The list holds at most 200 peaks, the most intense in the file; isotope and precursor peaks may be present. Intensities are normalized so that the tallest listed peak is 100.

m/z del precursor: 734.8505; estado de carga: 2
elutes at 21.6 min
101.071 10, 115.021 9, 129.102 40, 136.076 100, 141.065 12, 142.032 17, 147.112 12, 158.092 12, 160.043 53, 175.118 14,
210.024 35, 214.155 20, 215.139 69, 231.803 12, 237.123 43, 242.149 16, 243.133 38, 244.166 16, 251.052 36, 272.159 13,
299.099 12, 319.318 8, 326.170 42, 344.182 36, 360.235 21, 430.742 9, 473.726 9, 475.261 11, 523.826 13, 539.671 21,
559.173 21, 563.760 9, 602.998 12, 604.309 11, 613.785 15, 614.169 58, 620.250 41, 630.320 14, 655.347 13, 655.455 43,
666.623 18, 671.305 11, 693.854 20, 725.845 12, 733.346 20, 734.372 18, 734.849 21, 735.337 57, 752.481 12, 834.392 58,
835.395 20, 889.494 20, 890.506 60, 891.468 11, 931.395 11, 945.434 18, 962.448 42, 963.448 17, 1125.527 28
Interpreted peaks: 147.112 y1+, 475.261 y3+, 604.309 y4+, 834.392 y6+, 962.448 y7+, 1125.527 y8+, 613.785 y9++, 243.133 b2+, 344.182 b3+, 129.102 y1-H2O+, 945.434 y7-NH3+, 326.170 b3-H2O+, 215.139 a2+, 725.845 prec-H2O++, 734.849 prec++, 101.071 Imm-Q, 136.076 Imm-Y, 835.395 y6+ M+1, 963.448 y7+ M+1
Leading candidate: ELTYQTEED(cam)RK
Confidence: 30%

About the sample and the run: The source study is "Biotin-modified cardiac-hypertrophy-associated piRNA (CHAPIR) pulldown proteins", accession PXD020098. The sample analysed here came from Mus musculus. Experimental condition: material: cardiomyocytes; treatment: biotinylated CHAPIR piRNA pull-down; time: 48 h after transfection; extract: streptavidin bead pull-down, whole gel lane. Digestion: trypsin. These spectra were measured on Q Exactive.